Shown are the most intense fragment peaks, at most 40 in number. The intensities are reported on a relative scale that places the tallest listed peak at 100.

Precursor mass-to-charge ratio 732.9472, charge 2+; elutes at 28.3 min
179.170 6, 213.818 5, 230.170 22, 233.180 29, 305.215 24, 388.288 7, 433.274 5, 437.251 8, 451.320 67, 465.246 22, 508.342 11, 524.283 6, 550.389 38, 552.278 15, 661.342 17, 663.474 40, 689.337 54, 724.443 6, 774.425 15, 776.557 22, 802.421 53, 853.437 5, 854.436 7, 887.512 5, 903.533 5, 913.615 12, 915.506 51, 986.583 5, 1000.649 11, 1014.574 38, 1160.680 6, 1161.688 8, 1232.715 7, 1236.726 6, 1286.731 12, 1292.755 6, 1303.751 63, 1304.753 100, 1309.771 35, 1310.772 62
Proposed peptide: [+304.2071]-C[+57.0215]SHLLVK[+304.2071] - secure, 99%
Theoretical neutral mass: 1463.8780 Da
Share of listed intensity explained: 55%
Backbone bonds with an ion: 6 of 6
Protein match: Peptidyl-prolyl cis-trans isomerase NIMA-interacting 1 (PIN1, Q13526)
Location: 57-63
Assignments: cleaved tag at 305.215, a1 at 437.251, y1 at 451.320, b1 at 465.246, a2 at 524.283, y2 at 550.389, b2 at 552.278, a3 at 661.342, y3 at 663.474, b3 at 689.337, a4 at 774.425, y4 at 776.557, b4 at 802.421, a5 at 887.512, y5 at 913.615, b5 at 915.506, a6 at 986.583, y6 at 1000.649, b6 at 1014.574

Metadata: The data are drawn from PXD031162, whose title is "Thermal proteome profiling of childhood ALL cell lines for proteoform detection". The sample was sourced from Homo sapiens. Sample details: material: cells; health: childhood B cell precursor acute lymphoblastic leukemia; extract: soluble protein after heat treatment; fraction: 57. The proteins were cleaved with trypsin. Acquired on Q Exactive HF with HCD.